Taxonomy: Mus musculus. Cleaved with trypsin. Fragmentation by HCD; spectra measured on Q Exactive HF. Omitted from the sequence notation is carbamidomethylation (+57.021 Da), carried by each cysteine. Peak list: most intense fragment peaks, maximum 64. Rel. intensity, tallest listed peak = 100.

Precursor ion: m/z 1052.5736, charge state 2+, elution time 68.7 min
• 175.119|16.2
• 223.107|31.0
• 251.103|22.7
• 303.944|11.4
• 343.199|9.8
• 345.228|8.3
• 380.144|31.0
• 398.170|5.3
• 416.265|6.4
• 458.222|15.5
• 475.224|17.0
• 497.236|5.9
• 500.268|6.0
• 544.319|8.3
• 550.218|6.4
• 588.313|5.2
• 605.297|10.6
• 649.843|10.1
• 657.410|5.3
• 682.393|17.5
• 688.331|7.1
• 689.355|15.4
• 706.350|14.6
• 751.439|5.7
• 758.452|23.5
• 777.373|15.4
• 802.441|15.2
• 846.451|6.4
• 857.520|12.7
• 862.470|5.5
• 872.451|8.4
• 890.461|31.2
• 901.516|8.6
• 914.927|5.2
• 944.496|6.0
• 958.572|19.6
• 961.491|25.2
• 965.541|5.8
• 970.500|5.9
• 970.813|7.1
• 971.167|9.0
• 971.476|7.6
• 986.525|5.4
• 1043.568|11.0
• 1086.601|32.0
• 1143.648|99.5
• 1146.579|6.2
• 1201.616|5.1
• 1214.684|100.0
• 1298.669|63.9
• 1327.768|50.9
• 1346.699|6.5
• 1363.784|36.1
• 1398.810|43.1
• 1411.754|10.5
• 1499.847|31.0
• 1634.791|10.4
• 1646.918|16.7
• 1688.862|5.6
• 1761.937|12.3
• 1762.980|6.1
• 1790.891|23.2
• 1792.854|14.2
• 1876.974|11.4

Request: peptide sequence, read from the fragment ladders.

The neutral mass of the precursor (m/z 1052.5736, 2+) is 2103.133 Da.

y fragments, read from the C-terminus, starting with one water and one proton (19.018):
y1 175.119: +156.101 = R
y3 345.228: +170.109 = a gap consistent with A + V, or G + L/I
y4 416.265: +71.037 = A
y5 544.319: +128.054 = Q
y6 657.410: +113.091 = L/I
y7 758.452: +101.042 = T
y8 857.520: +99.068 = V
y9 958.572: +101.052 = T
y11 1143.648: +185.076 = a gap consistent with A + N, or G + Q
y12 1214.684: +71.036 = A
y13 1327.768: +113.084 = L/I
y14 1398.810: +71.042 = A
y15 1499.847: +101.037 = T
y16 1646.918: +147.071 = F
y17 1761.937: +115.019 = D
y18 1876.974: +115.037 = D
How far from the last y ion to MH+? 227.17 = a gap consistent with K + V

The b ladder begins at 1.007 (a proton) and is read from the N-terminus:
b? 343.199: +342.192 = a gap consistent with R + W
b? 458.222: +115.023 = D
b? 605.297: +147.075 = F
b? 706.350: +101.053 = T
b? 777.373: +71.023 = A
b? 890.461: +113.088 = L/I
b? 961.491: +71.030 = A
b? 1146.579: +185.088 = a gap consistent with A + N, or G + Q
b? 1346.699: +200.120 = a gap consistent with L/I + S, or T + V

What the steps support is [gap 227.17]DDFTALA[gap 185.088]TVTLQA[gap 170.109]R; they leave the rest open. I and L are not distinguished.

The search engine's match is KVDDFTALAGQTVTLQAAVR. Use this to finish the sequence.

227.17 = KV (calculated 227.163)
185.088 = GQ (calculated 185.080)
170.109 = AV (calculated 170.106)
Whole peptide: calculated 2103.132 Da, measured 2103.133.

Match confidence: firm
Marked peaks: 175.12 is y1; 343.20 is b3; 345.23 is y3; 416.27 is y4; 458.22 is b4; 544.32 is y5; 605.30 is b5; 657.41 is y6; 688.33 is b6-H2O; 706.35 is b6; 758.45 is y7; 777.37 is b7; 857.52 is y8; 862.47 is a8; 872.45 is b8-H2O; 890.46 is b8; 958.57 is y9; 961.49 is b9; 1043.57 is precursor-H2O++; 1143.65 is y11; 1146.58 is b11; 1214.68 is y12; 1327.77 is y13; 1346.70 is b13; 1398.81 is y14; 1499.85 is y15; 1646.92 is y16; 1688.86 is b16; 1761.94 is y17; 1876.97 is y18